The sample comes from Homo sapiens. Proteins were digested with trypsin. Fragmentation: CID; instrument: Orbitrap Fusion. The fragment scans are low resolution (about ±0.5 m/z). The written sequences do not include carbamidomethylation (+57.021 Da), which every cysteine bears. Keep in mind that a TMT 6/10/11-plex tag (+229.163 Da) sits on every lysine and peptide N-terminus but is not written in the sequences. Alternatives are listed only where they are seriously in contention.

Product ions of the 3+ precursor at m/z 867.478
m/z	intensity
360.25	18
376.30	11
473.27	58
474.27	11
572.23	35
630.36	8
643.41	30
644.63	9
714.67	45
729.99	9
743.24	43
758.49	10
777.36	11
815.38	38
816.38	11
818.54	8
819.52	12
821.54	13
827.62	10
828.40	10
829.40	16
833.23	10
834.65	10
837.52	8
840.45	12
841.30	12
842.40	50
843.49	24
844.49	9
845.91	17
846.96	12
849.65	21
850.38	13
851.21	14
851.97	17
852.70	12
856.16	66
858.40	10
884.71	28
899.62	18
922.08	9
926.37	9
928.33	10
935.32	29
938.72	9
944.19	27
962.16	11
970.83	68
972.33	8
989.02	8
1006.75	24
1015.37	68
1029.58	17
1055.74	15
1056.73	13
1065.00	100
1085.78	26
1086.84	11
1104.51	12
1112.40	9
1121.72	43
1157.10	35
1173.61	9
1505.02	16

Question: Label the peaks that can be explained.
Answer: 1065.00 [b20^2]; 970.83 [b18-18^2]; 1015.37 [b19^2]; 473.27 [y4]; 842.40 [b6]; 714.67 [b12^2]; 743.24 [b13^2 or b5]; 815.38 [y8]; 1157.10 [b22^2]; 572.23 [y5]; 643.41 [y6]; 884.71 [b16-18^2]; 944.19 [b17^2]; 1085.78 [b8]; 843.49 [b6 M+1]; 360.25 [y3]; 899.62 [b7]; 1029.58 [y10]; 1055.74 [b20-18^2]; 474.27 [y4 M+1]; 1086.84 [b8 M+1]; 777.36 [b14-18^2]; 816.38 [y8 M+1]; 758.49 [y16^2]; 928.33 [y9]; 729.99 [y15^2]; 1173.61 [y12]; 630.36 [b4]

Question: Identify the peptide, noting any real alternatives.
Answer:
* LGVMLVGWGGNNGSTLTAAVLANR (99%)